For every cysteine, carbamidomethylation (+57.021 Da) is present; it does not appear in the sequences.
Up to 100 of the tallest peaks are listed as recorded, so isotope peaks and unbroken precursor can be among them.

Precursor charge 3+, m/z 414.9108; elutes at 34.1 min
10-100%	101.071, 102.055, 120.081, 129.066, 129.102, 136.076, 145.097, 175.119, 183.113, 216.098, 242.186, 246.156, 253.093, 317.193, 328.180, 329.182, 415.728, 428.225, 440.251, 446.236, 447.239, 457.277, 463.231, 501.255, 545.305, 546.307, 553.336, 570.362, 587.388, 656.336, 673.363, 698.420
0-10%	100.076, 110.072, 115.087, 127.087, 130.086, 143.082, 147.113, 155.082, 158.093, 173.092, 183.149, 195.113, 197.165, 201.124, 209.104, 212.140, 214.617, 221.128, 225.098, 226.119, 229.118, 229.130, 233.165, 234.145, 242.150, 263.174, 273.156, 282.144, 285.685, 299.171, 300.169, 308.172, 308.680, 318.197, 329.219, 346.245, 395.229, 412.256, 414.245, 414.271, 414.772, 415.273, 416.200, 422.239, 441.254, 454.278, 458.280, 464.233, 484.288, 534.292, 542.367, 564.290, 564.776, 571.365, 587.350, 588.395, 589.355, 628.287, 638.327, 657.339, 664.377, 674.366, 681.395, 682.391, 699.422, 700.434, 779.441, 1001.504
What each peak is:
101.071,imm. Q
102.055,imm. E
115.087,internal AA-CO
143.082,internal AA
158.093,y1-NH3
175.119,y1
183.113,internal LS-H2O
201.124,internal LS
214.617,y4-H2O^2
216.098,internal SQ
229.118,internal VE
229.130,y2-NH3
242.150,internal QL
242.186,b2
246.156,y2
273.156,y5^2
285.685,b5^2
300.169,y3-NH3
317.193,y3
318.197,y3 M+1
328.180,y6-H2O^2
329.182,internal LSQ
329.219,b3
428.225,y4-H2O
440.251,b4-NH3
441.254,b4-NH3 M+1
446.236,y4
447.239,y4 M+1
457.277,b4
458.280,b4 M+1
542.367,a5
545.305,y5
546.307,y5 M+1
553.336,b5-NH3
570.362,b5
571.365,b5 M+1
656.336,y6-NH3
657.339,y6-NH3 M+1
673.363,y6
674.366,y6 M+1
681.395,b6-NH3
698.420,b6
699.422,b6 M+1
Ranking:
#1 KLSQLQVEAAR: 99%
Mods: none; Chemical formula: C53H95N17O17; Calculated mass: 1241.7092 Da; Bond coverage: 9 of 10; Protein's organism: Homo sapiens; Observed mass: 1241.711 Da; Order not fixed by the main ion series: K1-L2

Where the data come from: The sample was sourced from Homo sapiens. The sample: strain: K562; material: nuclear fraction; extract: total protein; method: nanoLC-MS/MS Q Exactive Plus, data-dependent. For digestion, trypsin was used. Fragmentation | HCD.